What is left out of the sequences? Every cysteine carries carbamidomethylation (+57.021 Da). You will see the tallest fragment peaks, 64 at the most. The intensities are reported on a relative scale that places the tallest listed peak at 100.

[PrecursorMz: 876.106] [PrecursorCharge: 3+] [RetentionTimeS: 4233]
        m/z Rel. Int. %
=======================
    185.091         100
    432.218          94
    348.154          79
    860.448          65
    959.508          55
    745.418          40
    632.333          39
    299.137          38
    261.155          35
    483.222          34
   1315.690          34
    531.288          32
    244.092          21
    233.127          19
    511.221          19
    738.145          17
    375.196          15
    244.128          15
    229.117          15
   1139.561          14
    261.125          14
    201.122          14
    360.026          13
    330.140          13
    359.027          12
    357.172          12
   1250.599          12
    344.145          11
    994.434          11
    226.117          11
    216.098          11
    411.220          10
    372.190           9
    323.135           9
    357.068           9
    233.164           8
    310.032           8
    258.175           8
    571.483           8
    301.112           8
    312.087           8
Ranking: {"SPYYNTIDDLKDQIVDLTVGNNK picked at isotope +1": 0.90}
Mods: none; Theoretical neutral mass: 2624.2970 Da; Matched intensity: 76%; Organism: Homo sapiens; Neutral mass: 2625.296 Da (M+1 peak); Residues the ladder does not order: S1-P2, N5-K11, D12-I14, N22-K23
What each peak is: {"b2": 185.091, "int(TV)": 201.122, "int(NT)": 216.098, "int(ID)": 229.117, "int(DQ)": 244.092, "y2-NH3": 244.128, "y2": 261.155, "b3-H2O": 330.140, "int(IDD)": 344.145, "b3": 348.154, "y3": 375.196, "y4": 432.218, "a4": 483.222, "b4": 511.221, "y5": 531.288, "y6": 632.333, "y7": 745.418, "y8": 860.448, "y9": 959.508, "y20 2+": 1139.561, "y12": 1315.690}

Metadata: The sample comes from Homo sapiens. Digitonin lysis or membrane solubilisation, anti-NOX4 co-immunoprecipitation on magnetic protein G beads, light/heavy samples combined, SDS-PAGE cut into 8 slices, in-gel trypsin digest; nanoLC C18, Q Exactive Plus, positive mode DDA Top10 HCD. Sample details: strain: HEK293; material: NOX4 co-immunoprecipitate from cell lysate; treatment: bait: anti-NOX4 antibody; mixed: NOX4 overexpressing versus control HEK293 cells; fraction: gel slice 04. Peptide fragmentation: HCD.